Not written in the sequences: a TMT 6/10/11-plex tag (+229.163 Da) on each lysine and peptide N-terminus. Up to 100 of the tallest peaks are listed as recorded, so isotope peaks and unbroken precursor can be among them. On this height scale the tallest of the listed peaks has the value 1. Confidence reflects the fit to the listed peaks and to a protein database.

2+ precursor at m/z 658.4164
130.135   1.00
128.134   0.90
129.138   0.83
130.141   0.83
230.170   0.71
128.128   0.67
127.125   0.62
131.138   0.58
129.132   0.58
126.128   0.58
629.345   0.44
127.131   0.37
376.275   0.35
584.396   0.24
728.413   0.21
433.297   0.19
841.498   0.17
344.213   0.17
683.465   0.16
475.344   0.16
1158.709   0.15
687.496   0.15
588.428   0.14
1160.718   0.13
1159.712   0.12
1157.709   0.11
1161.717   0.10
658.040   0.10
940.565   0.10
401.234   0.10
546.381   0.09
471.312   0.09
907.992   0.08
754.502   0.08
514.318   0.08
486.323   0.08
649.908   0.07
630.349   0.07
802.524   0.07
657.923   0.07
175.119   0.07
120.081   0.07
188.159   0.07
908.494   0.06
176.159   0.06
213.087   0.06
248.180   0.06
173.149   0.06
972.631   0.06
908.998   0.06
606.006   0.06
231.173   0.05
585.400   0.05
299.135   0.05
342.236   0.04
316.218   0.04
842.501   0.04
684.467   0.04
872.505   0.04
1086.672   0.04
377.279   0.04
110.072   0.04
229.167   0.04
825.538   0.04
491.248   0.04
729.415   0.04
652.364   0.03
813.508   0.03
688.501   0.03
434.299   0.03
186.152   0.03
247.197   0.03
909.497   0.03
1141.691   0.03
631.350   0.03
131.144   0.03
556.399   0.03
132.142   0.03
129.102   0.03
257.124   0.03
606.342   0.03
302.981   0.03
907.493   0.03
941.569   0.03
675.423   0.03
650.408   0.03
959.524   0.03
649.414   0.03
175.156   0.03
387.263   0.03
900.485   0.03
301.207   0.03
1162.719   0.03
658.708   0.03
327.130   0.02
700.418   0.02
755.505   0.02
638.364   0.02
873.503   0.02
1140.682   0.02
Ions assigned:
ion	m/z
reporter	126.128
reporter	127.125
reporter	127.131
reporter	128.128
reporter	128.134
reporter	129.132
reporter	129.138
reporter	130.135
reporter	130.141
reporter	131.138
reporter	131.144
reporter isotope	132.142
cleaved tag	230.170
cleaved tag isotope	231.173
a1	316.218
b1	344.213
y1	376.275
y1 isotope	377.279
b2	401.234
y2	475.344
a3	486.323
b3	514.318
y3	588.428
b4	629.345
b4 isotope	630.349
b4 2nd isotope	631.350
precursor-H2O^2	649.414
precursor-NH3^2	649.908
precursor-NH3^2 isotope	650.408
y4	687.496
y4 isotope	688.501
a5	700.418
b5	728.413
b5 isotope	729.415
y5	802.524
a6	813.508
b6	841.498
b6 isotope	842.501
b7	940.565
b7 isotope	941.569
y7	972.631
Candidate sequences:
1. NGLDVLVK, 99%
Modified residues: only the fixed ones
Theoretical neutral mass: 1314.8277 Da
Error: -7.2 ppm
Intensity explained: 75%
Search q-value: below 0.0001
Precursor neutral mass: 1314.818 Da

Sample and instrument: Sample: Equus caballus. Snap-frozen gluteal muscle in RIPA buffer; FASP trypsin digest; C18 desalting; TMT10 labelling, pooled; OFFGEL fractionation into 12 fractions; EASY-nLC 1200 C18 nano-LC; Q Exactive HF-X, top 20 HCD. Conditions of this sample: strain: Warmblood; material: gluteus medius muscle; mixed groups: myofibrillar myopathy and control horses in one TMT10 set; extract: RIPA buffer protein extract, tryptic peptides. Digested with trypsin.